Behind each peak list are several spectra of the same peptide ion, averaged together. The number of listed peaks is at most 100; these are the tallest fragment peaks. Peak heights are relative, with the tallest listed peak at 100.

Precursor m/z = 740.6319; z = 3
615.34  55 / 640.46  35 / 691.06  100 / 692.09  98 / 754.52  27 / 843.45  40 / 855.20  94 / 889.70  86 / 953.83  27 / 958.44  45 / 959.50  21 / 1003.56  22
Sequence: SEKS[Phospho]PHC[Carbamidomethyl]NNQDDIYNYR
Probability correct: 0.80
Other candidates: S[Phospho]EKSPHC[Carbamidomethyl]NNQDDIYNYR (0.10)
Too few site-determining ions to place the modification firmly.
Ions assigned for the leading candidate: y4 at 615.34, y6 at 843.45, y7 at 958.44, y13^2 at 855.20, y14-H3PO4^2 at 889.70, y15-H3PO4^2 at 953.83, b11-H3PO4^2 at 640.46, b13-H3PO4^2 at 754.52, y7 M+1 at 959.50

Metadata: Organism(s): Plasmodium falciparum. Tandem mass spectra were obtained by CID. Fragment masses are of low resolution, good to about 0.5 m/z.